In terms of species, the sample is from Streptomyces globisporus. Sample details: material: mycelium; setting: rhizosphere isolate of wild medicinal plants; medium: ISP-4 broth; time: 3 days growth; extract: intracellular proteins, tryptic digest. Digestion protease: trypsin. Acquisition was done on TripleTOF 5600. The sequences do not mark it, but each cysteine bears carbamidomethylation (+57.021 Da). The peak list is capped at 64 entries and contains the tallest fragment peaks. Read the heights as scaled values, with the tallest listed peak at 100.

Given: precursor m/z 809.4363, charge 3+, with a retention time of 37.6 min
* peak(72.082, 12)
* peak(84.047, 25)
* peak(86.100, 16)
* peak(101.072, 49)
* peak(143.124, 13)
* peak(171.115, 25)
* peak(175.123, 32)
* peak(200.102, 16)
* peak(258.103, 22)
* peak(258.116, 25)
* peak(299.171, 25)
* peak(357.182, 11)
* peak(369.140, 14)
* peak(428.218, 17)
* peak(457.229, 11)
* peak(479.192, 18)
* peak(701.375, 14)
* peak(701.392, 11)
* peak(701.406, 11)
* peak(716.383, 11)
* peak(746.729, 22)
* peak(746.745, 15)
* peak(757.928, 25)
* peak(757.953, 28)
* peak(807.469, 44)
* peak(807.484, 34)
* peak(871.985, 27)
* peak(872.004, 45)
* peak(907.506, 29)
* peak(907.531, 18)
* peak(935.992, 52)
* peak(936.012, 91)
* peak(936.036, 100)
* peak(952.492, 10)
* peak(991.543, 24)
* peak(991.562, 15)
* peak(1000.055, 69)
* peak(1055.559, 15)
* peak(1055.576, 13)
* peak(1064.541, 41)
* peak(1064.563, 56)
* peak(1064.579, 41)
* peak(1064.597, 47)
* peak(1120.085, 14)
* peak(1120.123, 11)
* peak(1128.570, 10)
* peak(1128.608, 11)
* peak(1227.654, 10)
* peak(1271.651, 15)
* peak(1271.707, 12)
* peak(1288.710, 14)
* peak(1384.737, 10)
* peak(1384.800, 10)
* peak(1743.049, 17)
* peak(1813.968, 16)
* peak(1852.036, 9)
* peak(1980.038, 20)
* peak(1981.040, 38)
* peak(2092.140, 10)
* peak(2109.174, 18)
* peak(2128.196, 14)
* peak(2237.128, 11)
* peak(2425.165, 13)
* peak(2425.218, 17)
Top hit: VAQEQGAEVILTAFPRPTLTER
How sure: 0.99
Competing matches: none in contention
Mods: none
Calculated monoisotopic mass: 2425.2965 Da
Precursor error: -3.9 ppm
Share of listed intensity explained: 37%
Bond coverage: 11 of 21
Precursor neutral mass: 2425.287 Da
Assigned peaks:
* 72.082 = immonium V
* 101.072 = immonium Q
* 171.115 = b2
* 299.171 = b3
* 428.218 = b4
* 701.392 = y12(2+)
* 716.383 = y6
* 757.928 = y13(2+)
* 807.469 = y14(2+)
* 871.985 = y15(2+)
* 907.506 = y16(2+)
* 936.012 = y17(2+)
* 991.543 = y18-17(2+)
* 1000.055 = y18(2+)
* 1055.576 = y19-18(2+)
* 1064.579 = y19(2+)
* 1120.085 = y20-17(2+)
* 1128.608 = y20(2+)
* 1271.651 = y11-17
* 1288.710 = y11
* 1384.737 = y12-17